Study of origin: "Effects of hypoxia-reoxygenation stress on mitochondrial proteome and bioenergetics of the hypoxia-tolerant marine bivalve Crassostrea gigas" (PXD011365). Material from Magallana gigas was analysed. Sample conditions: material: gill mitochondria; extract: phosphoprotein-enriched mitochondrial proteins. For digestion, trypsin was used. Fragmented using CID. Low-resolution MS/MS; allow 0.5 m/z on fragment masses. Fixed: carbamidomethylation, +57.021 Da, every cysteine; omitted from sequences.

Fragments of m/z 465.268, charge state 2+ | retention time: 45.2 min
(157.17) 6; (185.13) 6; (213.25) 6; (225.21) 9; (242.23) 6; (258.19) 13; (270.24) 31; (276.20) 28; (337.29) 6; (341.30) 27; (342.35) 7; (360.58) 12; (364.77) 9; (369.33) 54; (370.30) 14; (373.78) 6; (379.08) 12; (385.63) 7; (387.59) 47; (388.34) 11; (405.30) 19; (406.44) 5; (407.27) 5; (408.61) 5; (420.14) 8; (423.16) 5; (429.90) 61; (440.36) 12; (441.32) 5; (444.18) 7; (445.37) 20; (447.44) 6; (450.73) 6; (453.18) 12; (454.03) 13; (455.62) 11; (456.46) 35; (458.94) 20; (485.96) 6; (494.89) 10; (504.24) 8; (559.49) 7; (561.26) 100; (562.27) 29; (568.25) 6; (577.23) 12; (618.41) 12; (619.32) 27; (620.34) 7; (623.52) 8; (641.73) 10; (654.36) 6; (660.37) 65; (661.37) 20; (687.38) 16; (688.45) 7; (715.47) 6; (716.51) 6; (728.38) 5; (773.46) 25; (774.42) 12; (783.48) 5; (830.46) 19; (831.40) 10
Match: VGLVVGEEK, probability 99%
Modifications: none | Calculated monoisotopic mass: 928.5229 Da | Bond coverage: 7 of 8 | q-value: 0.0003 | Measured neutral mass: 928.521 Da | Residues whose order the peaks leave open: V5-G6
Peak identities:
  561.26 y5
  660.37 y6
  369.33 b4
  387.59 y7²⁺
  456.46 precursor-H2O²⁺
  270.24 b3
  562.27 y5 iso1
  276.20 y2
  341.30 a4
  773.46 y7
  661.37 y6 iso1
  405.30 y3
  830.46 y8
  370.30 b4 iso1
  258.19 y2-H2O
  774.42 y7 iso1
  440.36 a5
  831.40 y8 iso1
  444.18 y4-H2O
  654.36 b7
  157.17 b2
  242.23 a3
  783.48 b8
  406.44 y3 iso1